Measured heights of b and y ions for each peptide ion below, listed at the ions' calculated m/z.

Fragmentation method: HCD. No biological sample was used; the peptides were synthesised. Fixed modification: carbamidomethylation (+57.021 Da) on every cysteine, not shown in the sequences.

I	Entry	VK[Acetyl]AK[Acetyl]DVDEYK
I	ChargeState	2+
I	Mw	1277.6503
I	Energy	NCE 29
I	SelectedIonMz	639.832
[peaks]
147.113: 9 <y1>; 270.181: 51 <b2>; 310.176: 14 <y2>
341.218: 12 <b3>; 439.219: 6 <y3>; 505.245: 2 <y8^2+>
511.324: 3 <b4>; 554.246: 10 <y4>; 590.298: 43 <y9^2+>
626.351: 4 <b5>; 653.314: 10 <y5>; 725.419: 2 <b6>
768.341: 19 <y6>; 840.446: 2 <b7>; 938.447: 24 <y7>
969.489: 2 <b8>; 1009.484: 100 <y8>; 1179.589: 6 <y9>
$$$$

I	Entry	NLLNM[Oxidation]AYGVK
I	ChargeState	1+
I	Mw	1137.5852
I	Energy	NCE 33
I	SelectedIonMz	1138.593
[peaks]
147.113: 13 <y1>; 228.134: 55 <b2>; 246.181: 5 <y2>
303.203: 30 <y3>; 341.218: 47 <b3>; 455.261: 32 <b4>
466.266: 100 <y4>; 537.303: 88 <y5>; 602.297: 30 <b5>
673.334: 28 <b6>; 684.339: 26 <y6>; 798.381: 37 <y7>
836.397: 12 <b7>; 893.419: 17 <b8>; 911.466: 26 <y8>
992.487: 7 <b9>; 1024.550: 7 <y9>
$$$$

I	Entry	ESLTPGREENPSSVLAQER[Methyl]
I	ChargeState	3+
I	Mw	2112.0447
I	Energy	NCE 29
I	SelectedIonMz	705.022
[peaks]
189.135: 1 <y1>; 217.082: 2 <b2>; 330.166: 4 <b3>
431.214: 8 <b4>; 446.236: 5 <y3>; 500.775: 11 <y9^2+>
517.273: 22 <y4>; 630.357: 16 <y5>; 649.305: 1 <b12^2+>
729.425: 9 <y6>; 793.400: 4 <y14^2+>; 816.457: 20 <y7>
841.926: 100 <y15^2+>; 892.450: 29 <y16^2+>; 903.489: 7 <y8>
948.992: 11 <y17^2+>; 999.474: 1 <b9>; 1000.542: 6 <y9>
1113.517: 11 <b10>
$$$$

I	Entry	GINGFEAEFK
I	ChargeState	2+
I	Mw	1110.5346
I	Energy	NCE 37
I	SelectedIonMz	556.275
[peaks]
147.113: 33 <y1>; 171.113: 48 <b2>; 285.156: 5 <b3>
294.181: 100 <y2>; 342.177: 5 <b4>; 385.690: 2 <y6^2+>
423.224: 25 <y3>; 494.261: 65 <y4>; 623.304: 51 <y5>
770.372: 22 <y6>; 827.393: 42 <y7>; 941.436: 38 <y8>
$$$$

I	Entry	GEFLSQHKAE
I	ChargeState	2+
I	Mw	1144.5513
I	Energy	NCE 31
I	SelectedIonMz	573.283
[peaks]
148.060: 12 <y1>; 187.071: 62 <b2>; 219.098: 12 <y2>
334.140: 75 <b3>; 347.193: 26 <y3>; 350.175: 11 <y6^2+>
406.717: 19 <y7^2+>; 480.251: 55 <y8^2+>; 484.251: 42 <y4>
499.756: 15 <b9^2+>; 612.310: 10 <y5>; 699.342: 100 <y6>
799.373: 8 <b7>; 812.426: 52 <y7>; 959.495: 33 <y8>
$$$$

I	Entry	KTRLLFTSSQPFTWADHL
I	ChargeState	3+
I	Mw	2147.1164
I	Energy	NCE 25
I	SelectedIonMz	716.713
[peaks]
269.161: 9 <y2>; 384.188: 6 <y3>; 430.771: 9 <b7^2+>
455.225: 11 <y4>; 474.287: 11 <b8^2+>; 493.740: 66 <y8^2+>
517.803: 14 <b9^2+>; 581.833: 94 <b10^2+>; 612.419: 3 <b5>
630.359: 6 <b11^2+>; 641.304: 11 <y5>; 703.893: 9 <b12^2+>
742.352: 17 <y6>; 754.417: 6 <b13^2+>; 759.488: 6 <b6>
860.535: 6 <b7>; 889.420: 11 <y7>; 940.489: 6 <b16^2+>
986.473: 100 <y8>; 1010.518: 6 <y17^2+>; 1034.599: 6 <b9>
1162.658: 26 <b10>
$$$$

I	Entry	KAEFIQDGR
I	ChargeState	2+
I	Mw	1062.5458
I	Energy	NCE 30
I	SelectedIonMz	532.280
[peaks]
175.119: 3 <y1>; 200.139: 13 <b2>; 232.140: 67 <y2>
329.182: 12 <b3>; 347.167: 9 <y3>; 475.226: 24 <y4>
476.250: 9 <b4>; 588.310: 29 <y5>; 589.334: 12 <b5>
717.393: 3 <b6>; 735.378: 46 <y6>; 832.420: 29 <b7>
864.421: 78 <y7>; 935.458: 100 <y8>
$$$$

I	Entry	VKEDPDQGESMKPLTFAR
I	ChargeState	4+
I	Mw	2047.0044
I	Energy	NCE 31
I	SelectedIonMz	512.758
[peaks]
175.119: 14 <y1>; 197.116: 2 <y3^2+>; 228.171: 11 <b2>
236.624: 5 <b4^2+>; 246.156: 6 <y2>; 247.640: 2 <y4^2+>
285.150: 4 <b5^2+>; 342.664: 14 <b6^2+>; 352.708: 11 <y6^2+>
357.213: 4 <b3>; 393.224: 14 <y3>; 406.693: 5 <b7^2+>
416.756: 15 <y7^2+>; 435.204: 3 <b8^2+>; 472.240: 30 <b4>
482.276: 2 <y8^2+>; 494.272: 18 <y4>; 525.792: 30 <y9^2+>
569.293: 3 <b5>; 590.313: 11 <y10^2+>; 607.356: 6 <y5>
618.824: 58 <y11^2+>; 650.319: 6 <y17^3+>; 682.853: 10 <y12^2+>
684.320: 22 <b6>; 704.409: 100 <y6>; 740.367: 4 <y13^2+>
788.893: 4 <y14^2+>; 812.378: 3 <b7>; 832.504: 9 <y7>
846.406: 2 <y15^2+>; 869.400: 3 <b8>; 963.544: 2 <y8>
1050.576: 3 <y9>
$$$$